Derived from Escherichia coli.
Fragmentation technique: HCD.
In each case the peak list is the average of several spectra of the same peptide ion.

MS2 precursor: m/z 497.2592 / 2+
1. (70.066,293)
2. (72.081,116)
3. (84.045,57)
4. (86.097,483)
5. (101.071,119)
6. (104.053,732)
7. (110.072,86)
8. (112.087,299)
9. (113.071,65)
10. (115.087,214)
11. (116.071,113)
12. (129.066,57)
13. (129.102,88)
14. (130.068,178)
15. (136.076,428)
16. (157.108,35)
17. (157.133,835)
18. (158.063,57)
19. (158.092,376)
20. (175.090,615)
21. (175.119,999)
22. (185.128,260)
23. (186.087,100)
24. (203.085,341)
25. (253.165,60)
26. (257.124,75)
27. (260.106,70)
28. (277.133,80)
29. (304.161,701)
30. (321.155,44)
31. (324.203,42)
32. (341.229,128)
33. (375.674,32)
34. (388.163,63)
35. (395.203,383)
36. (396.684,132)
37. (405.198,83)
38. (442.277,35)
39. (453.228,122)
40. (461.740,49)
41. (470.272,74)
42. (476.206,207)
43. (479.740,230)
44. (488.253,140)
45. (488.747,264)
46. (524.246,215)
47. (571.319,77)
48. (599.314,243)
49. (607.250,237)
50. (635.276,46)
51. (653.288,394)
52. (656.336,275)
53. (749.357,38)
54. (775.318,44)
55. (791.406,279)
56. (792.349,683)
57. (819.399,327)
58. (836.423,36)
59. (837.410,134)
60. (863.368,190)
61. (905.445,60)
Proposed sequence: ALREEGYR
Confidence in the match: 99%
Alternatives: nothing close
Modified residues: none
Calculated monoisotopic mass: 992.5039 Da
From protein: Carbamoyl phosphate synthase large chain (carB, P00968)
Species: Escherichia coli
Ion assignments: [(84.05, "imm(E-18)"), (86.10, "imm(L/I)"), (112.09, "imm(R-17)"), (136.08, "imm(Y)"), (157.11, "y1-18"), (157.13, "a2"), (158.09, "y1-17"), (175.12, "y1"), (185.13, "b2"), (321.16, "y2-17"), (324.20, "b3-17"), (341.23, "b3"), (395.20, "y3"), (396.68, "y6-17(2+)"), (405.20, "y6(2+)"), (442.28, "a4"), (461.74, "y7(2+)"), (470.27, "b4"), (488.25, "prec-18(2+)"), (488.75, "prec-17(2+)"), (524.25, "y4"), (571.32, "a5"), (599.31, "b5"), (635.28, "y5-18"), (653.29, "y5"), (656.34, "b6"), (791.41, "a7"), (819.40, "b7"), (905.45, "y7-17")]